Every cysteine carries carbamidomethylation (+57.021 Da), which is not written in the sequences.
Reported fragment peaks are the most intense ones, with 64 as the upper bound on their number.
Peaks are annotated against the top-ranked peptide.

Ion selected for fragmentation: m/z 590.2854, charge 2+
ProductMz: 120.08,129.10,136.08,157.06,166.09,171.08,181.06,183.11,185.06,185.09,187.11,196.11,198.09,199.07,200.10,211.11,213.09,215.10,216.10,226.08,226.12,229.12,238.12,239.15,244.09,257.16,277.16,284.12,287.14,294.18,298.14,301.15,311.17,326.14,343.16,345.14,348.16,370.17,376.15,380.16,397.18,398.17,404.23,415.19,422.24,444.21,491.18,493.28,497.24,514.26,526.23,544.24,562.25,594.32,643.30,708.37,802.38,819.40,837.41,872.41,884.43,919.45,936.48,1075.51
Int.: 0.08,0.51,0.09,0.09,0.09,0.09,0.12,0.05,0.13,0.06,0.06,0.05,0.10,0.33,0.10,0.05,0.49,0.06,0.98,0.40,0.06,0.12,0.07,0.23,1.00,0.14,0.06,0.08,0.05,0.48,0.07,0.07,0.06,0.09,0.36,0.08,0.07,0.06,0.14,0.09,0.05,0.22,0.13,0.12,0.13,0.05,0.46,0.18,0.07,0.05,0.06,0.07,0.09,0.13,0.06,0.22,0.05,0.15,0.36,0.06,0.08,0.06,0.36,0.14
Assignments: y1 +F at 166.09; y2 +K at 294.18; y3 +Q at 422.24; y4 +A at 493.28; y5 +T at 594.32; y6 +N at 708.37; y7 +E at 837.41; y8 +V at 936.48; b2 +NE at 244.09; b3 +V at 343.16; y2-NH3 at 277.16; y3-H2O at 404.23; y7-H2O at 819.40; y8-NH3 at 919.45; b2-H2O at 226.08; b3-NH3 at 326.14; a2 at 216.10; AQ internal at 200.10; EV-H2O internal at 211.11; EV internal at 229.12; QK internal at 257.16; NTA internal at 287.14; TAQ internal at 301.15; ENT internal at 345.14; NTAQ internal at 415.19; VENT internal at 444.21; immonium F at 120.08
Candidate: NEVENTAQKF, near certain
Calculated mass: 1178.5568 Da; Matched intensity: 57%; Cleavages seen: 8 of 9; Neutral mass: 1178.556 Da

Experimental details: The material is from Caenorhabditis elegans. The sample: strain: syp-4::ha(ie29); gfp::cosa-1(meIs8); genotype: HA-tagged SYP-4, GFP-tagged COSA-1; material: meiotic nuclei from germline; time: young adult (48 hours after L1); medium: peptone-enriched nematode growth medium with E. coli OP50; treatment: bait: anti-HA antibody (SYP-4::HA); extract: anti-HA immunoprecipitation, in-gel digestion. Protein digestion was performed with chymotrypsin.